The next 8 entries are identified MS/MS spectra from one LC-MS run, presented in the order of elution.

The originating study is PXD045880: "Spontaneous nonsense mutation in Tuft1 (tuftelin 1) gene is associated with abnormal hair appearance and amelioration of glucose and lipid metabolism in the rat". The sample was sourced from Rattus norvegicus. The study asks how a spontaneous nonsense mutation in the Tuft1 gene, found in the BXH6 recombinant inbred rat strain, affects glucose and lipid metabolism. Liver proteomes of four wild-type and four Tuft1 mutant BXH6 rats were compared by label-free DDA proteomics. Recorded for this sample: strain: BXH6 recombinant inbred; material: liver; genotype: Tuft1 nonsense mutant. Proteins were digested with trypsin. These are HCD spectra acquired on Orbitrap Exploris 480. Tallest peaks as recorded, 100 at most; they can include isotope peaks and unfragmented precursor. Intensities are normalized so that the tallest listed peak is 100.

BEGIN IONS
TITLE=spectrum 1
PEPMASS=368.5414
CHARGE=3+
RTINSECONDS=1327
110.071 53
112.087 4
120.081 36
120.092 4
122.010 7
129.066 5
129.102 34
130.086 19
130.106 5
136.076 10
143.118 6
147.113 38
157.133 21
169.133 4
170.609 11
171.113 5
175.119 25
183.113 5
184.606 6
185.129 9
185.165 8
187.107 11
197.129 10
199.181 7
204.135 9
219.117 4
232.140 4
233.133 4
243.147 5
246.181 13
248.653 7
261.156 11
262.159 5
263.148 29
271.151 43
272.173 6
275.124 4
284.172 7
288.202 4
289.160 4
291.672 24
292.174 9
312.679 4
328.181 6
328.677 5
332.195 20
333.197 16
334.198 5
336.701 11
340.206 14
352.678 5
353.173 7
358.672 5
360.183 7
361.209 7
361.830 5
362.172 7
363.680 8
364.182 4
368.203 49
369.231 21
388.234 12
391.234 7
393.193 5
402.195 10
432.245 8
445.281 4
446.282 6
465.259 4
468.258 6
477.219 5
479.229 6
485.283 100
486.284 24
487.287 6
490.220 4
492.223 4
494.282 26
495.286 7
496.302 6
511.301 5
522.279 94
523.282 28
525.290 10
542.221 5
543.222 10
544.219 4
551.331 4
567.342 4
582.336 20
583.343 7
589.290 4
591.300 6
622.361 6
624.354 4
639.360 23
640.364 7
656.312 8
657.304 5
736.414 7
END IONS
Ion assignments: 112.087 Imm-R-NH3, 175.119 y1, 184.606 b4²⁺, 233.133 b5²⁺, 243.147 y4²⁺, 271.151 b3, 289.160 y2, 291.672 y5²⁺, 292.174 y5²⁺ M+1, 388.234 y3, 465.259 b5, 468.258 y4-NH3, 485.283 y4, 486.284 y4 M+1, 487.287 y4 M+2, 494.282 a6, 495.286 a6 M+1, 522.279 b6, 523.282 b6 M+1, 582.336 y5, 583.343 y5 M+1, 639.360 y6, 640.364 y6 M+1, 736.414 y7
Best candidate: RGGPPGPPVNR [firm]
Modifications: none
Error: +2.5 ppm
Matched intensity: 39%
Backbone bonds with an ion: 8 of 10

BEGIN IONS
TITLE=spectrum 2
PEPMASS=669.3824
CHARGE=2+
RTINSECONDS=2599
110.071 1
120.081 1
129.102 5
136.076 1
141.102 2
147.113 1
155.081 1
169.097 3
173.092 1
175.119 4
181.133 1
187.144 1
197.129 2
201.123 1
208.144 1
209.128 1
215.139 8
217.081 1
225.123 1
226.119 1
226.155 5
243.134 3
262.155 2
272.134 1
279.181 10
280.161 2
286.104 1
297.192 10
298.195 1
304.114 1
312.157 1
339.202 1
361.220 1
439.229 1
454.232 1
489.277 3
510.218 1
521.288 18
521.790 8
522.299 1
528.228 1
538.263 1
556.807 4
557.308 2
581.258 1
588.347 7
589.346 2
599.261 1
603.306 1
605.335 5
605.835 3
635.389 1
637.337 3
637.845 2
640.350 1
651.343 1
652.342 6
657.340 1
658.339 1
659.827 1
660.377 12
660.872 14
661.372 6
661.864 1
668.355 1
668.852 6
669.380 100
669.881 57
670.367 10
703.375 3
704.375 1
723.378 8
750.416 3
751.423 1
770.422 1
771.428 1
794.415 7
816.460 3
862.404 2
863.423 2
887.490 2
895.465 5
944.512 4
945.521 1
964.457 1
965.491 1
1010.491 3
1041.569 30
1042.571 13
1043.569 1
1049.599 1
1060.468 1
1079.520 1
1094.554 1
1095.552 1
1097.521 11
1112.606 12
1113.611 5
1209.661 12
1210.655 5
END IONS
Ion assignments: 141.102 internal-PA-CO, 155.081 internal-PG, 169.097 internal-PA, 175.119 y1, 201.123 internal-SL, 208.144 b2-H2O, 209.128 b2-NH3, 226.119 internal-APG, 226.155 b2, 272.134 y2-NH3, 279.181 b3-H2O, 297.192 b3, 298.195 b3 M+1, 339.202 internal-PGAL, 454.232 internal-PGALD, 489.277 y4, 521.288 y10²⁺, 521.790 y10²⁺ M+1, 522.299 b6, 556.807 y11²⁺, 557.308 y11²⁺ M+1, 588.347 y5, 589.346 y5 M+1, 605.335 y12²⁺, 605.835 y12²⁺ M+1, 635.389 b7, 660.377 parent-H2O²⁺, 660.872 parent-NH3²⁺, 661.372 parent-NH3²⁺ M+1, 669.380 parent²⁺, 669.881 parent²⁺ M+1, 703.375 y6, 704.375 y6 M+1, 750.416 b8, 751.423 b8 M+1, 816.460 y7, 887.490 y8, 944.512 y9, 945.521 y9 M+1, 1041.569 y10, 1042.571 y10 M+1, 1043.569 y10 M+2, 1049.599 b11, 1112.606 y11, 1113.611 y11 M+1, 1209.661 y12, 1210.655 y12 M+1
Best candidate: KPAPGALDVSLNR [firm]
Modifications: none
Error: +2.9 ppm
Matched intensity: 77%
Backbone bonds with an ion: 11 of 12
Probable second peptide in the scan: ELSDTAAYQSVR, 2+, precursor 670.33. Ions: 243.134 b2, 361.220 y3, 652.342 y5, 723.378 y6, 794.415 y7, 895.465 y8, 1010.491 y9, 1097.521 y10

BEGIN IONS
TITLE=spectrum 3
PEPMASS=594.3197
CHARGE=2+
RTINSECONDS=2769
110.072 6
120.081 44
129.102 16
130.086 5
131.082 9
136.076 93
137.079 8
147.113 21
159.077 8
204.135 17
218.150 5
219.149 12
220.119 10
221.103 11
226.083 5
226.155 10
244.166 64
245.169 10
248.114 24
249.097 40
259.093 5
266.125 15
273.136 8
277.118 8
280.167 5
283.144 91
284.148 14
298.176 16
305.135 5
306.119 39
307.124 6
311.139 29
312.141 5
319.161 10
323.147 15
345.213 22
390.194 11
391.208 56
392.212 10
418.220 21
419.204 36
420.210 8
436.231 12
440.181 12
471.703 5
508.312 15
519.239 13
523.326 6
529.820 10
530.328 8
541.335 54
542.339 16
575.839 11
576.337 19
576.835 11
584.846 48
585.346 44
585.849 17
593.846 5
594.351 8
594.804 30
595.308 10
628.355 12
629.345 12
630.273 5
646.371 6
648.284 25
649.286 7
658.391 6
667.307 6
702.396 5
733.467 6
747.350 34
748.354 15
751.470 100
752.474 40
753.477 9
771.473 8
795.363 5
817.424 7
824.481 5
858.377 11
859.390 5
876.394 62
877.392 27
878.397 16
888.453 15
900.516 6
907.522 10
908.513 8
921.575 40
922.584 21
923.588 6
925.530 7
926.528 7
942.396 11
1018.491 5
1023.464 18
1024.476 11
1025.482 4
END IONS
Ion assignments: 129.102 y1-H2O, 130.086 y1-NH3, 131.082 a2, 147.113 y1, 159.077 b2, 218.150 y2, 530.328 y5, 658.391 y6, 771.473 y7, 900.516 y8
Best candidate: SAEELQQALAK [good]
Modifications: none
Error: +4.6 ppm
Matched intensity: 5%
Backbone bonds with an ion: 7 of 10
Probable second peptide in the scan: YFEVEEADGK, 2+, precursor 593.77. Ions: 204.135 y2, 311.139 b2, 319.161 y3, 440.181 b3, 519.239 y5, 648.284 y6, 747.350 y7, 876.394 y8, 1023.464 y9

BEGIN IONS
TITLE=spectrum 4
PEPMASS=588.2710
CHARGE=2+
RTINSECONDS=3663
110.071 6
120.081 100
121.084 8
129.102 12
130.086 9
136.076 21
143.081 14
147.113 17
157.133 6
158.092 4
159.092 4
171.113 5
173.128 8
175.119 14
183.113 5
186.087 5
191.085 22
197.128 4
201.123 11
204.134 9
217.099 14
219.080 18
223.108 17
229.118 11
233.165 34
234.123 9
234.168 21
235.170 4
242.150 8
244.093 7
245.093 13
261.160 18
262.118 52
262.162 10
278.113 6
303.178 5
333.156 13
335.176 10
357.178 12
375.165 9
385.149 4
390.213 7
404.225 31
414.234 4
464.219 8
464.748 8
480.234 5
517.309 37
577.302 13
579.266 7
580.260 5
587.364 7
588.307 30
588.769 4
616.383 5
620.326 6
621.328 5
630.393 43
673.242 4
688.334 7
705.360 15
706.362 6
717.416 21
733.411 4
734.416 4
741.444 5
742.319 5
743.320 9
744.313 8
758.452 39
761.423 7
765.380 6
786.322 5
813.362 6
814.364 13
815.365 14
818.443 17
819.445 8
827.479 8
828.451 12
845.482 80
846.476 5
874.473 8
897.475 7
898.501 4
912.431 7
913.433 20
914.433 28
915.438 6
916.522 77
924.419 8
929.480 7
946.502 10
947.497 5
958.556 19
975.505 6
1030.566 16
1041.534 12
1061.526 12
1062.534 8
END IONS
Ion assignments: 110.071 Imm-H, 129.102 y1-H2O, 130.086 y1-NH3, 147.113 y1, 159.092 Imm-W, 204.134 y2, 390.213 y3, 480.234 y8²⁺, 579.266 parent-H2O²⁺, 616.383 y5, 673.242 b6, 765.380 y6, 786.322 b7
Best candidate: TDGHC[Methylthio]LIWGK [good]
Modifications: methylthio (MMTS) blocking on C5
Error: +0.9 ppm
Matched intensity: 7%
Backbone bonds with an ion: 7 of 9

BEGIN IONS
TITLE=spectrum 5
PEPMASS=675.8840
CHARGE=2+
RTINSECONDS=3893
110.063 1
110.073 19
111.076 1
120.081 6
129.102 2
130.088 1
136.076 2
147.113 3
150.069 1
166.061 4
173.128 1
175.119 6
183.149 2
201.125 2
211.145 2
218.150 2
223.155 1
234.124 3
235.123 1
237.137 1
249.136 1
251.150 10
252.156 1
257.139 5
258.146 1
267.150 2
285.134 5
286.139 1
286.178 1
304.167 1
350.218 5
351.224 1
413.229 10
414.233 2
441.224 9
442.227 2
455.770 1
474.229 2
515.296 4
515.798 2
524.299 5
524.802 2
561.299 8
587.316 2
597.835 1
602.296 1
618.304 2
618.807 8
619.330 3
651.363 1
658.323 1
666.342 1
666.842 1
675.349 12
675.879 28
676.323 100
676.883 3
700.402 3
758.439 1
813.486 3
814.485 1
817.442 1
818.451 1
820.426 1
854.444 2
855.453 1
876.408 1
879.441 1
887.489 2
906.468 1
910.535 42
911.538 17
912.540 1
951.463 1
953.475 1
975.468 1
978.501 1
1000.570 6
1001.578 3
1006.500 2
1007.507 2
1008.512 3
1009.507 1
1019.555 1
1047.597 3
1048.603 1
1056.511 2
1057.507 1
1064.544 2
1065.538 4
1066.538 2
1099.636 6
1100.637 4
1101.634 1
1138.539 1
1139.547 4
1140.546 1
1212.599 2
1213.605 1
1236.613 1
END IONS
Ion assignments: 110.073 Imm-H, 111.076 Imm-H M+1, 120.081 Imm-F, 129.102 a2, 173.128 internal-IS-CO, 175.119 y1, 183.149 internal-PI-CO, 201.125 internal-IS, 211.145 internal-PI, 257.139 internal-FH-CO, 285.134 internal-FH, 286.139 internal-FH M+1, 304.167 b3, 413.229 a4, 414.233 a4 M+1, 441.224 b4, 442.227 b4 M+1, 455.770 y8²⁺, 474.229 y4, 515.296 y9-H2O²⁺, 515.798 y9-H2O²⁺ M+1, 524.299 y9²⁺, 524.802 y9²⁺ M+1, 587.316 y5, 597.835 y10²⁺, 651.363 b6, 675.879 parent²⁺, 700.402 y6, 813.486 y7, 814.485 y7 M+1, 910.535 y8, 911.538 y8 M+1, 912.540 y8 M+2, 1047.597 y9, 1048.603 y9 M+1
Best candidate: GVFHPIIISPDR [firm]
Modifications: none
Error: +5.8 ppm
Matched intensity: 44%
Backbone bonds with an ion: 8 of 11

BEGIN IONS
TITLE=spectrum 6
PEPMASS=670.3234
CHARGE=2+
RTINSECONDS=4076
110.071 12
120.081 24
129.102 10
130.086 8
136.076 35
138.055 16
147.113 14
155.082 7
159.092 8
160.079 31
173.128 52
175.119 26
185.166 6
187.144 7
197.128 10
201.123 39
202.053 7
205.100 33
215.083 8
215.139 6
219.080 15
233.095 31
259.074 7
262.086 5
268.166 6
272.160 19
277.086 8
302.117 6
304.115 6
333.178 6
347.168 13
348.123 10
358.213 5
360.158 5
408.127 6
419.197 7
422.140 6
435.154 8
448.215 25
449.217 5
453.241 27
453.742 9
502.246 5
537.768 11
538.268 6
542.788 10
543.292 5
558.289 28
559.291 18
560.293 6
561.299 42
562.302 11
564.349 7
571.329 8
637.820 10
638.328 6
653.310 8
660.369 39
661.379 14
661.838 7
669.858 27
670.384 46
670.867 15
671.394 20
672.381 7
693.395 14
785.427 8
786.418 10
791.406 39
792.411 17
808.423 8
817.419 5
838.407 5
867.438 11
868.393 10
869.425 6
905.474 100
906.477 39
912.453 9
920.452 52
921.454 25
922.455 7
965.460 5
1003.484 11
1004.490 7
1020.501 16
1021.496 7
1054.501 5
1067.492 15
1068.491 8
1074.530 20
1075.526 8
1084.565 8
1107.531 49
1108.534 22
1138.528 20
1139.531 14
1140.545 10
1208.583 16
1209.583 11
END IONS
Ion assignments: 136.076 Imm-Y, 175.119 y1, 205.100 a2, 215.083 b2-H2O, 233.095 b2, 302.117 b3-H2O, 304.115 internal-TSD, 435.154 b4, 453.241 y7²⁺, 453.742 y7²⁺ M+1, 502.246 y8-NH3²⁺, 564.349 y4, 693.395 y5, 808.423 y6, 905.474 y7, 906.477 y7 M+1, 1003.484 y8-NH3, 1004.490 y8-NH3 M+1, 1020.501 y8, 1021.496 y8 M+1, 1107.531 y9, 1108.534 y9 M+1, 1208.583 y10, 1209.583 y10 M+1
Best candidate: MTSDPDEYLLR [good]
Modifications: none
Error: +14.7 ppm
Matched intensity: 32%
Backbone bonds with an ion: 8 of 10

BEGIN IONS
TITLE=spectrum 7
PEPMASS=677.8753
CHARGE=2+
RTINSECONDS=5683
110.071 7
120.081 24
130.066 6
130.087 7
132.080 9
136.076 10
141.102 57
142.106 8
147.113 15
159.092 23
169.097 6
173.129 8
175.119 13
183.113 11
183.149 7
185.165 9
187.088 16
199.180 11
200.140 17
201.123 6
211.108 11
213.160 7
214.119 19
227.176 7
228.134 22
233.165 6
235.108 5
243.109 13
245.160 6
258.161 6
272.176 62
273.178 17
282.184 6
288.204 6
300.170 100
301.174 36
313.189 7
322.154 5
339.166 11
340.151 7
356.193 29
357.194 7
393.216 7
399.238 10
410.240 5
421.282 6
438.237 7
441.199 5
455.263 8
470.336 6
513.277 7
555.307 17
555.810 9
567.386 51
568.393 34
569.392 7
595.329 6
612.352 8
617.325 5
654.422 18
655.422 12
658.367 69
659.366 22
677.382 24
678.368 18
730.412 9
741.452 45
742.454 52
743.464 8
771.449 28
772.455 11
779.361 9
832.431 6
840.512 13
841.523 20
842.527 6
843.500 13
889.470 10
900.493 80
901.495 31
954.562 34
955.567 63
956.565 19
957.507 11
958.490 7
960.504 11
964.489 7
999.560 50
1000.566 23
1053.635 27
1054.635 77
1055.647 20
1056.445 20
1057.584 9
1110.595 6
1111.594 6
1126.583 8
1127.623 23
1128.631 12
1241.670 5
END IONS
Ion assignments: 159.092 Imm-W, 175.119 y1, 200.140 a2, 211.108 b2-NH3, 228.134 b2, 288.204 y2, 339.166 b3-NH3, 356.193 b3, 357.194 b3 M+1, 438.237 b4-NH3, 455.263 b4, 555.307 y9-H2O²⁺, 555.810 y9-H2O²⁺ M+1, 658.367 y5, 659.366 y5 M+1, 771.449 y6, 772.455 y6 M+1, 900.493 y7, 901.495 y7 M+1, 999.560 y8, 1000.566 y8 M+1, 1110.595 y9-NH3, 1111.594 y9-NH3 M+1, 1127.623 y9, 1128.631 y9 M+1, 1241.670 y10
Best candidate: LNQVELPSWLR [firm]
Modifications: none
Error: -3.3 ppm
Matched intensity: 30%
Backbone bonds with an ion: 8 of 10

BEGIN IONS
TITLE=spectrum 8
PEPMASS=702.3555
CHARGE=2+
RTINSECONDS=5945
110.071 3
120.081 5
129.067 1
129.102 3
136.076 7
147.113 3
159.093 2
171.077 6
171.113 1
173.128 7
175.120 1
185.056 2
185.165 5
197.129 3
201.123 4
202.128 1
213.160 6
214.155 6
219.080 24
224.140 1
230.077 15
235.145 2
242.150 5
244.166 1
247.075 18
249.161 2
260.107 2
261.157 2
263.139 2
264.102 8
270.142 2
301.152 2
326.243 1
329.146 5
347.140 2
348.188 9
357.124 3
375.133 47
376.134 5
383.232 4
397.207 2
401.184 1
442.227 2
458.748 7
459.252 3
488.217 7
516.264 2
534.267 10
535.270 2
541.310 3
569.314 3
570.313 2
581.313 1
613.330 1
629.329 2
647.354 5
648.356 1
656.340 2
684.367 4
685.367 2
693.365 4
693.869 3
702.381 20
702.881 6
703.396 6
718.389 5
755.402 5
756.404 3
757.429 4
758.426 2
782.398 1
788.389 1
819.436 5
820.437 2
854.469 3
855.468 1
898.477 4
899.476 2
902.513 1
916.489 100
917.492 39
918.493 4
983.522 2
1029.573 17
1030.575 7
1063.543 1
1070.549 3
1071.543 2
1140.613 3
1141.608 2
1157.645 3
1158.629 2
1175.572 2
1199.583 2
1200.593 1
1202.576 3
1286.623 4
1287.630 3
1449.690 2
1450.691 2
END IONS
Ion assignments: 129.102 y1-H2O, 147.113 y1, 159.093 Imm-W, 214.155 internal-QL-CO, 219.080 a2, 242.150 internal-QL, 247.075 b2, 260.107 internal-MQ, 261.157 y3, 347.140 a3, 348.188 y4, 357.124 b3-H2O, 375.133 b3, 376.134 b3 M+1, 383.232 internal-LPTA, 458.748 y9²⁺, 459.252 y9²⁺ M+1, 488.217 b4, 534.267 y5, 535.270 y5 M+1, 647.354 y6, 648.356 y6 M+1, 656.340 internal-PTALWS, 718.389 y7, 819.436 y8, 820.437 y8 M+1, 898.477 y9-H2O, 899.476 y9-H2O M+1, 916.489 y9, 917.492 y9 M+1, 918.493 y9 M+2, 1029.573 y10, 1030.575 y10 M+1, 1140.613 y11-NH3, 1141.608 y11-NH3 M+1
Best candidate: DMQLPTALWSGGK [firm]
Modifications: none
Error: +3.5 ppm
Matched intensity: 63%
Backbone bonds with an ion: 10 of 12